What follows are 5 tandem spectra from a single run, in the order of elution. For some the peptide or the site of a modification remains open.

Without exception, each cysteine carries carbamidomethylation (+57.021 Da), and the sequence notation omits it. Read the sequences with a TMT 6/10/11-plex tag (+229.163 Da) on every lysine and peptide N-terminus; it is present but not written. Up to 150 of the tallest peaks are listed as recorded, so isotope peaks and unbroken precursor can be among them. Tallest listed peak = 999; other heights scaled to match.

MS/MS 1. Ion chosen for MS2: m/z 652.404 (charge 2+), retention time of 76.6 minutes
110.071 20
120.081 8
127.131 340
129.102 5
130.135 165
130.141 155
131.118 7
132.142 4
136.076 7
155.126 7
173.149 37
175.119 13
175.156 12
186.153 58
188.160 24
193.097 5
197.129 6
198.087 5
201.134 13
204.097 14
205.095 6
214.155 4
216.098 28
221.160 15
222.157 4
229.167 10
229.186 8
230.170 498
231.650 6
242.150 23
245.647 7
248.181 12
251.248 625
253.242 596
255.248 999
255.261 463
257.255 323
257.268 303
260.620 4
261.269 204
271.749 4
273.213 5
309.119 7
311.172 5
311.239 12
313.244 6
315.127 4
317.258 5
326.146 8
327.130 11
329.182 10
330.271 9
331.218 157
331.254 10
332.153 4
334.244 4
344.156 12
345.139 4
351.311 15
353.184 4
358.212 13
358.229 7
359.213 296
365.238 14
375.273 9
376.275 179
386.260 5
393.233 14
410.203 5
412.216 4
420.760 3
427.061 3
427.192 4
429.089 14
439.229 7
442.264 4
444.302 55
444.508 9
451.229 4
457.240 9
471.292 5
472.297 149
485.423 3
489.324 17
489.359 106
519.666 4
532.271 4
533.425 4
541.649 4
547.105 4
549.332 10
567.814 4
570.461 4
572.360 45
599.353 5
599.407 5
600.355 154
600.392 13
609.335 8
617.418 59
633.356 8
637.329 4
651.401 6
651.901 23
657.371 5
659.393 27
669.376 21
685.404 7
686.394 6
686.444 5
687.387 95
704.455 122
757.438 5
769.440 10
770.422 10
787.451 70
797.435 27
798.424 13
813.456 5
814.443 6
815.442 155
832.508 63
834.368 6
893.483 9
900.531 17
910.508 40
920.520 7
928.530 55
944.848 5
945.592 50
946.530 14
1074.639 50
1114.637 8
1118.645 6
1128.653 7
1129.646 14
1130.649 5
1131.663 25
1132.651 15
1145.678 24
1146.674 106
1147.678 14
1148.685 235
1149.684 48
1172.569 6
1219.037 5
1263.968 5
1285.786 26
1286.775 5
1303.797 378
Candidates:
  ELQSQIK | fairly confident
Mods: only the fixed ones
Calculated monoisotopic mass: 1302.7913 Da
Observed mass: 1302.793 Da
Interpreted peaks:
m/z 127.131: reporter ion
m/z 130.135: reporter ion
m/z 130.141: reporter ion
m/z 230.170: cleaved tag
m/z 311.172: int(LQS-H2O)
m/z 326.146: int(QSQ-H2O)
m/z 329.182: int(LQS)
m/z 331.218: a1
m/z 344.156: int(QSQ)
m/z 359.213: b1
m/z 376.275: y1
m/z 444.302: a2
m/z 457.240: int(LQSQ)
m/z 472.297: b2
m/z 489.359: y2
m/z 572.360: a3
m/z 599.407: y3-H2O
m/z 600.355: b3
m/z 600.392: y3-NH3
m/z 617.418: y3
m/z 659.393: a4
m/z 669.376: b4-H2O
m/z 686.444: y4-H2O
m/z 687.387: b4
m/z 704.455: y4
m/z 787.451: a5
m/z 797.435: b5-H2O
m/z 798.424: b5-NH3
m/z 815.442: b5
m/z 832.508: y5
m/z 900.531: a6
m/z 928.530: b6
m/z 945.592: y6
m/z 1303.797: parent

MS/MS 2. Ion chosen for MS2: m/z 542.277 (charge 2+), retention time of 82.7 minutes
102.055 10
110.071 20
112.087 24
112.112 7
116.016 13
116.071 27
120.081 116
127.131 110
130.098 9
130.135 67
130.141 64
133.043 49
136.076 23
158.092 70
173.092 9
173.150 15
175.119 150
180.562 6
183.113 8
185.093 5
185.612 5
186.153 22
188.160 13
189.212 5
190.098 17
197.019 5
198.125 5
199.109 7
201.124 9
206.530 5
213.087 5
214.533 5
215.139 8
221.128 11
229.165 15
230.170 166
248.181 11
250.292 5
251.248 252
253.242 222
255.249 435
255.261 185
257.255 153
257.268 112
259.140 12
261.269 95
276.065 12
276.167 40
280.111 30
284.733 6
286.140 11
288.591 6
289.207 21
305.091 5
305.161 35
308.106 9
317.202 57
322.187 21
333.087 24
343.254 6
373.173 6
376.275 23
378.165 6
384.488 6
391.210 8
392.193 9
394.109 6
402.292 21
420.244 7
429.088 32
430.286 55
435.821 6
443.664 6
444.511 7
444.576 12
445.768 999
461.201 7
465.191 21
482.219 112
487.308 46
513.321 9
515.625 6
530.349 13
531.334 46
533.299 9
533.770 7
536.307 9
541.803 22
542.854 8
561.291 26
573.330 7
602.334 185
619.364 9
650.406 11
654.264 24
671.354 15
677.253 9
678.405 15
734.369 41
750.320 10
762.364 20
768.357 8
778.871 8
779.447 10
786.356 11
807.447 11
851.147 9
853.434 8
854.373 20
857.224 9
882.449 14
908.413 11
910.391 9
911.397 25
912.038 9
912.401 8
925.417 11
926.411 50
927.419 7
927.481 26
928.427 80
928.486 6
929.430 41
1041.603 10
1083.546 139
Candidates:
  SLGDCFR | fairly confident
Mods: only the fixed ones
Calculated monoisotopic mass: 1082.5382 Da
Observed mass: 1082.539 Da
Interpreted peaks:
m/z 112.087: immonium R-NH3
m/z 120.081: immonium F
m/z 127.131: reporter ion
m/z 130.135: reporter ion
m/z 130.141: reporter ion
m/z 133.043: immonium C(cam)
m/z 158.092: y1-NH3
m/z 175.119: y1
m/z 230.170: cleaved tag
m/z 286.140: int(LGD)
m/z 289.207: a1
m/z 305.161: y2-NH3
m/z 317.202: b1
m/z 322.187: y2
m/z 333.087: int(GDC)
m/z 402.292: a2
m/z 430.286: b2
m/z 465.191: y3-NH3
m/z 482.219: y3
m/z 487.308: b3
m/z 602.334: b4
m/z 654.264: y5
m/z 734.369: a5
m/z 750.320: y6-NH3
m/z 762.364: b5
m/z 1083.546: parent

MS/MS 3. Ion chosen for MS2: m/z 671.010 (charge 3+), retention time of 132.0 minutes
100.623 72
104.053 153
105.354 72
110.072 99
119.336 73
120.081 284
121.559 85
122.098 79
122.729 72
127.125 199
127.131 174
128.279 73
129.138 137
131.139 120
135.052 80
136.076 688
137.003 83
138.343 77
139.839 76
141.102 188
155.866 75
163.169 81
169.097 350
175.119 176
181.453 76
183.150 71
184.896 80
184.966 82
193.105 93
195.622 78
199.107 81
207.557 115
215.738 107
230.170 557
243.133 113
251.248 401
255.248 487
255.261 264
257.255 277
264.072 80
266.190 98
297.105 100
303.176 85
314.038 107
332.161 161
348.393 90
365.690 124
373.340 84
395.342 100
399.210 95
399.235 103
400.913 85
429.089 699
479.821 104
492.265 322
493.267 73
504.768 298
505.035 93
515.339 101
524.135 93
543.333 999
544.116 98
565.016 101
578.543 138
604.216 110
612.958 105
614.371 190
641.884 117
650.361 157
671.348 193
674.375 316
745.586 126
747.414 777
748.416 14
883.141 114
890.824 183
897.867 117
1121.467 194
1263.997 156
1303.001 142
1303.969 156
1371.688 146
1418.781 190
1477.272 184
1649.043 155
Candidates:
  LAEMPADSGYPAYLGAR | leaning
Observed mass: 2010.008 Da
Interpreted peaks:
m/z 104.053: immonium M
m/z 127.125: reporter ion
m/z 127.131: reporter ion
m/z 129.138: reporter ion
m/z 131.139: reporter ion
m/z 136.076: immonium Y
m/z 175.119: y1
m/z 230.170: cleaved tag
m/z 303.176: y3
m/z 332.161: int(YPA)
m/z 399.235: y4-NH3
m/z 515.339: a3
m/z 543.333: b3
m/z 650.361: y6
m/z 674.375: b4
m/z 747.414: y7
m/z 748.416: y7 M+1

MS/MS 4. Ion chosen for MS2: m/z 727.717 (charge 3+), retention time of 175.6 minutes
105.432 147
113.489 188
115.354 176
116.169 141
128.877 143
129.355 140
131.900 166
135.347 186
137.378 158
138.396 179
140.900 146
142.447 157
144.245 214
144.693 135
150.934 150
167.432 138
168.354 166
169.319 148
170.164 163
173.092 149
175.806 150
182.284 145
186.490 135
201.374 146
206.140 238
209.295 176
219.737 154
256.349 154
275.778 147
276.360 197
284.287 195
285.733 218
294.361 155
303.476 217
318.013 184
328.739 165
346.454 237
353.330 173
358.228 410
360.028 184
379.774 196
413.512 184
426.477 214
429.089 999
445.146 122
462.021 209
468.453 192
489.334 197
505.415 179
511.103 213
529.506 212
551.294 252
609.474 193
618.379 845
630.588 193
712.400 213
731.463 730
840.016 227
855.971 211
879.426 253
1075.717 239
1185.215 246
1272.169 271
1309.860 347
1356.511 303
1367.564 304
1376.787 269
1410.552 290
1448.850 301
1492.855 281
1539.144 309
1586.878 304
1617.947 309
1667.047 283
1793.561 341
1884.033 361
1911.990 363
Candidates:
  QLFLLEEAEGGVDQFTR | tentative
Observed mass: 2180.129 Da
Interpreted peaks:
m/z 358.228: b1
m/z 551.294: y4
m/z 618.379: b3
m/z 731.463: b4
m/z 879.426: y8

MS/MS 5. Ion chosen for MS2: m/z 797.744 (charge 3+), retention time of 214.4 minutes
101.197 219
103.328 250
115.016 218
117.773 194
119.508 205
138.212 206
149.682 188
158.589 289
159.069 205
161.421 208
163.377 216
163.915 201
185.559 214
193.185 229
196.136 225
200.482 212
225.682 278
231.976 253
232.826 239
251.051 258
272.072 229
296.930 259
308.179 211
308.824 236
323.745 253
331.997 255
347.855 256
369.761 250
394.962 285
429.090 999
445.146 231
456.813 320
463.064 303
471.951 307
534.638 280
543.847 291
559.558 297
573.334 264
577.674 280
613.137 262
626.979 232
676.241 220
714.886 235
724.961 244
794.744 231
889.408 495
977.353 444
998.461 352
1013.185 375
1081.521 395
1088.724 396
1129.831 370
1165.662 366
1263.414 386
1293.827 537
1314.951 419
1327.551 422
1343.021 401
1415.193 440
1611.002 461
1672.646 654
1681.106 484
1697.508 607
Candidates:
  HPDPLTAAIPWQDM(ox)SLPTR | tentative
  LPRFGSSSQGSNEEVPSLDR | doubtful
The evidence is split between these peptides.
Observed mass: 2390.210 Da
Interpreted peaks, taking the likeliest candidate:
m/z 573.334: y5
m/z 714.886: b11^2

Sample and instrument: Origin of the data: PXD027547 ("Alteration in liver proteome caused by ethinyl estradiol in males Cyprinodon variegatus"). This sample is of Cyprinodon variegatus origin. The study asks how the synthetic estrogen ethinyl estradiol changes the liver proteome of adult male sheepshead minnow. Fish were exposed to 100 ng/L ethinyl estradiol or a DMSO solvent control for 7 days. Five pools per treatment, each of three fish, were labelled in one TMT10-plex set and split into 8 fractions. Conditions of this sample: run type: fraction series; material: liver; sex: male; TMT mix: 5 ethinyl estradiol 100 ng/L pools and 5 solvent control (DMSO) pools; time: 7 days exposure. Proteolytic enzyme: trypsin. Measurements were performed with LTQ Orbitrap Elite as the instrument.